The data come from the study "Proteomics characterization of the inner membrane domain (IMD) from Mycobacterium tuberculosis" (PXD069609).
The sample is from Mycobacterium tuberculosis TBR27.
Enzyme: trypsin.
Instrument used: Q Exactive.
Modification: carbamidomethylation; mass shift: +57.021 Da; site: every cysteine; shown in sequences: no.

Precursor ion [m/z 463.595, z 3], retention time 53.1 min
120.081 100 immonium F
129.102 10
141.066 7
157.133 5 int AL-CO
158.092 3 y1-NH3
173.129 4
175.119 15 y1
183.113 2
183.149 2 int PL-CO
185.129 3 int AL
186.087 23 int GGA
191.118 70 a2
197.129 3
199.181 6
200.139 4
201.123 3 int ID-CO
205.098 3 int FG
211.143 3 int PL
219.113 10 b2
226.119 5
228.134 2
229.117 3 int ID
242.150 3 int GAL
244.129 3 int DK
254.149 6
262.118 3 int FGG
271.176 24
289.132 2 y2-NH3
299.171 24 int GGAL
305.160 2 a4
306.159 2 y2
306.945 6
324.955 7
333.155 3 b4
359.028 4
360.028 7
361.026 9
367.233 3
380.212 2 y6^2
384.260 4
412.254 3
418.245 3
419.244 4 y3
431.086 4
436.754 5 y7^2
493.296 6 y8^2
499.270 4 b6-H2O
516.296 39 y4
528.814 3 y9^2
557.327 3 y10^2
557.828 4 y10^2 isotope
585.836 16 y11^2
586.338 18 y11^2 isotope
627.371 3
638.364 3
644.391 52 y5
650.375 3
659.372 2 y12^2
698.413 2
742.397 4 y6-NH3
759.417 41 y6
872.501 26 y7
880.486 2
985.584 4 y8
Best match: AFGGALIDKPLMR, confident
Mods: none
Molecular formula: C63H105N17O16S
Calculated mass: 1387.7646 Da
Explained intensity: 79%
Backbone bonds with an ion: 12 of 12
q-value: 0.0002
Observed mass: 1387.763 Da
Stretches of unproven order: none